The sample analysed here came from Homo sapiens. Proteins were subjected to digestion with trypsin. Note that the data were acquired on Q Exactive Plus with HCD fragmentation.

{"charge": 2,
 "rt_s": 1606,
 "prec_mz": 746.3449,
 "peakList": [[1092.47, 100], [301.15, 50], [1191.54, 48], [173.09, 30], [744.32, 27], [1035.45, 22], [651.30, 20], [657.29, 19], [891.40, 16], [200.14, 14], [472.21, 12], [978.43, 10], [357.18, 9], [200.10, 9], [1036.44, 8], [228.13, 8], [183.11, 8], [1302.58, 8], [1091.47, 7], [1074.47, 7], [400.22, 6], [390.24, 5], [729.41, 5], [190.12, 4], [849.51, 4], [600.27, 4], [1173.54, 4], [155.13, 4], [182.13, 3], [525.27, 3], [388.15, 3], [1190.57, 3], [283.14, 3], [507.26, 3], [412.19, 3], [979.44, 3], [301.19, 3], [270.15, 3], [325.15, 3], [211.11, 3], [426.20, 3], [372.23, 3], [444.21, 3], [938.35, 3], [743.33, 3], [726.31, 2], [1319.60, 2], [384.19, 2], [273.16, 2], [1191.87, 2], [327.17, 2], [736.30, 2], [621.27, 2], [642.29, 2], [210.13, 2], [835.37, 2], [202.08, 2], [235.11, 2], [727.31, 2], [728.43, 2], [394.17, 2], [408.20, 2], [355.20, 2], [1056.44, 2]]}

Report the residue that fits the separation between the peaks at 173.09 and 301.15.
Gap: 128.06 | Match: glutamine (Q) | Residue mass: 128.06

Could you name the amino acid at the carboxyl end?
K, that is, lysine.

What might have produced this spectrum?
TAQVGGSFSGQDSDK[Label:13C(6)15N(2)] - 99%

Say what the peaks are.
y1 at 155.13, y2 at 270.15, y3 at 357.18, y4 at 472.21, y5 at 600.27, y6 at 657.29, y7 at 744.32, y8 at 891.40, y9 at 978.43, y10 at 1035.45, y11 at 1092.47, y12 at 1191.54, y13 at 1319.60, b2 at 173.09, b3 at 301.15, b4 at 400.22, y7-H2O at 726.31, y7-NH3 at 727.31, y11-H2O at 1074.47, y13-H2O++ at 651.30, b3-H2O at 283.14, a3 at 273.16, internal AQ at 200.10, internal QV-CO at 200.14, internal GGS at 202.08, internal QV at 228.13, internal SF at 235.11, internal SGQD at 388.15

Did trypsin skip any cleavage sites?
There are none.

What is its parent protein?
Inositol 1,4,5-trisphosphate-gated calcium channel ITPR2 (ITPR2, Q14571), residues 1723 to 1737.

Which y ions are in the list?
y1, y2, y3, y4, y5, y6, y7, y8, y9, y10, y11, y12 and y13.